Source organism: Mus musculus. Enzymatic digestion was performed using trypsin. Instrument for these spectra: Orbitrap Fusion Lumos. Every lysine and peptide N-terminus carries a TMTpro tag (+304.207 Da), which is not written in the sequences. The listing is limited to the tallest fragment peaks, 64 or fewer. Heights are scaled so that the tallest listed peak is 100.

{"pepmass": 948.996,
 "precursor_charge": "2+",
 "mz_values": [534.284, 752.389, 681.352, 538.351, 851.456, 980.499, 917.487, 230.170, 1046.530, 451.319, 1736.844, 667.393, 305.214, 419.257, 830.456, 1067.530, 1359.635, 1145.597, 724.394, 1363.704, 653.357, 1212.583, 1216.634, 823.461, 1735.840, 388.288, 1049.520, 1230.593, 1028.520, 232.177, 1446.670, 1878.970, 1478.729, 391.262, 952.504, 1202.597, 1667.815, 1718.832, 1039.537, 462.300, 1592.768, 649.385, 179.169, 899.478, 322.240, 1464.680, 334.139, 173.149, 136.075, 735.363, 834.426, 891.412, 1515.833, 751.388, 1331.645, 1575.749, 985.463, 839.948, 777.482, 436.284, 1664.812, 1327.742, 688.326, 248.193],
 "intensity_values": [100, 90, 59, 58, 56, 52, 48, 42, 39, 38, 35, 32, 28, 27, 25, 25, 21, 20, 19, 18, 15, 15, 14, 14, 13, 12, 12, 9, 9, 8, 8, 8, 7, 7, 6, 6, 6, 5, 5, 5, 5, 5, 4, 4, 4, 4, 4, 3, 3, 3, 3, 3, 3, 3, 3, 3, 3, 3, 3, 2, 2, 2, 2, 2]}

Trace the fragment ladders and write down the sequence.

Converting the precursor at m/z 948.996 (2+) to neutral mass gives 1895.977 Da.

Beginning at water plus a proton (19.018), read the y ions from the C-terminus:
y1 451.319: +432.301 = K(+304.21)
y2 538.351: +87.032 = S
y3 667.393: +129.042 = E
y4 830.456: +163.063 = Y
y5 917.487: +87.031 = S
y6 1046.530: +129.043 = E
y7 1145.597: +99.067 = V
y8 1216.634: +71.037 = A
y9 1363.704: +147.070 = F
y10 1478.729: +115.025 = D
The gap from the last y ion to the whole peptide (MH+) is 418.26, which corresponds to N with the terminal +304.21

b series read N-terminus first; origin at a proton (1.007):
b1 419.257: +418.250 = N with the terminal +304.21
b2 534.284: +115.027 = D
b3 681.352: +147.068 = F
b4 752.389: +71.037 = A
b5 851.456: +99.067 = V
b6 980.499: +129.043 = E
b7 1067.530: +87.031 = S
b8 1230.593: +163.063 = Y
b9 1359.635: +129.042 = E
b10 1446.670: +87.035 = S
End of the b ladder to MH+ - H2O: 432.30 = K(+304.21)

The match is the peptide NDFAVESYESK. Its calculated mass is 1895.976 Da.

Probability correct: 0.99
Annotation: 136.08 = imm(Y) | 305.21 = tag ion | 334.14 = int DFA | 391.26 = a1 | 419.26 = b1 | 451.32 = y1 | 534.28 = b2 | 538.35 = y2 | 649.39 = y3-H2O | 653.36 = a3 | 667.39 = y3 | 681.35 = b3 | 724.39 = a4 | 735.36 = b4-NH3 | 752.39 = b4 | 823.46 = a5 | 830.46 = y4 | 834.43 = b5-NH3 | 851.46 = b5 | 899.48 = y5-H2O | 917.49 = y5 | 952.50 = a6 | 980.50 = b6 | 1028.52 = y6-H2O | 1039.54 = a7 | 1046.53 = y6 | 1049.52 = b7-H2O | 1067.53 = b7 | 1145.60 = y7 | 1202.60 = a8 | 1212.58 = b8-H2O | 1216.63 = y8 | 1230.59 = b8 | 1331.65 = a9 | 1359.64 = b9 | 1363.70 = y9 | 1446.67 = b10 | 1478.73 = y10